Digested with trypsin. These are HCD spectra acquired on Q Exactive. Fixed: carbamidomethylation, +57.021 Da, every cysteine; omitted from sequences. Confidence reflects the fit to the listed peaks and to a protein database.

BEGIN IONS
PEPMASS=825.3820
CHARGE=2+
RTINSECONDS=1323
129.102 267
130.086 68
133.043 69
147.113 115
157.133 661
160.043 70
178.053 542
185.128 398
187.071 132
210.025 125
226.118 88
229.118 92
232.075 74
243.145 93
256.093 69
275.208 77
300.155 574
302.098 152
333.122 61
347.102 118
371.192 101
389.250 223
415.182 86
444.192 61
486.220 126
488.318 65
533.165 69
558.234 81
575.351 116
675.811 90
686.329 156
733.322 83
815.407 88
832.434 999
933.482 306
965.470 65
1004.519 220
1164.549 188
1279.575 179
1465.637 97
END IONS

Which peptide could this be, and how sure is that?
ALDADCATPCSVNKK - 0.99

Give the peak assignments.
129.102  y1-H2O
130.086  y1-NH3
133.043  imm(C(cam))
147.113  y1
157.133  a2
185.128  b2
187.071  int. DA
229.118  int. LD
232.075  int. CA
243.145  int. NK
275.208  y2
300.155  b3
302.098  int. DAD
333.122  int. CAT
347.102  int. ADC
371.192  b4
389.250  y3
415.182  int. LDAD
444.192  int. PCSV
486.220  b5
488.318  y4
558.234  int. PCSVN
575.351  y5
675.811  y12++
686.329  int. PCSVNK
733.322  y13++
815.407  y7-NH3
832.434  y7
933.482  y8
1004.519  y9
1164.549  y10
1279.575  y11
1465.637  y13

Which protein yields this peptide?
WSC domain-containing protein (BOX15_Mlig032065g1, A0A267G580), residues 185 to 199; it is shared, with other genes numbering 4.